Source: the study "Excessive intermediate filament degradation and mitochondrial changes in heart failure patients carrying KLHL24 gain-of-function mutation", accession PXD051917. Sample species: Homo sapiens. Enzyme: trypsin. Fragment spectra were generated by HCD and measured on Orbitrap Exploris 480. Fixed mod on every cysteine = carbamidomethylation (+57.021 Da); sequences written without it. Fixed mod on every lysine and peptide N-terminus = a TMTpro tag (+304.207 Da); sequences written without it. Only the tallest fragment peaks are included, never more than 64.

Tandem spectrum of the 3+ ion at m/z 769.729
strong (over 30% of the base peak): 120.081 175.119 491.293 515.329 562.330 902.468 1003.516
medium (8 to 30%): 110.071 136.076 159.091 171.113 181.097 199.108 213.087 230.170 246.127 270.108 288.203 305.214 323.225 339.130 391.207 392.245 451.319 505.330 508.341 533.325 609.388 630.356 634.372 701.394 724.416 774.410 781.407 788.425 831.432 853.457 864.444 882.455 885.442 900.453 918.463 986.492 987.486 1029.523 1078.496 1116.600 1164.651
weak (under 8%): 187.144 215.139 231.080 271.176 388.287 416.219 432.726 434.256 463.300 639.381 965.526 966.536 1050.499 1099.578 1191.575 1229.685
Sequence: WAPDGSCILTNSADNILR 99%
Monoisotopic mass: 2306.1650 Da
Intensity explained: 54%
Bonds covered: 15 of 17
From protein: Telomerase Cajal body protein 1 (WRAP53, Q9BUR4)
Taxon: Homo sapiens
Observed mass: 2306.165 Da
Residues whose order the peaks leave open: P3-D4, N15-I16
Interpreted peaks: [(175.119, "y1+ +R"), (288.203, "y2+ +L"), (515.329, "y4+ +NI"), (630.356, "y5+ +D"), (701.394, "y6+ +A"), (788.425, "y7+ +S"), (902.468, "y8+ +N"), (1003.516, "y9+ +T"), (1116.600, "y10+ +L"), (1229.685, "y11+ +I"), (491.293, "b1+ +W"), (562.330, "b2+ +A"), (774.410, "b4+ +PD"), (831.432, "b5+ +G"), (918.463, "b6+ +S"), (1078.496, "b7+ +C"), (1191.575, "b8+ +I"), (271.176, "y2-NH3+"), (885.442, "y8-NH3+"), (986.492, "y9-NH3+"), (1099.578, "y10-NH3+"), (900.453, "b6-H2O+"), (463.300, "a1+"), (1050.499, "a7+"), (187.144, "internal-LT-CO"), (213.087, "internal-PD"), (215.139, "internal-LT"), (270.108, "internal-PDG"), (159.091, "imm. W"), (305.214, "cleaved tag")]
Another precursor seems to contribute: SLEM[Oxidation]TFIPTIEDTGK [z=3] - y1+ 451.319, b2+ 505.330, y2+ 508.341, y3+ 609.388, b3+ 634.372, y4+ 724.416, b4+ 781.407, y5+ 853.457, b5+ 882.455, y6+ 966.536, b6+ 1029.523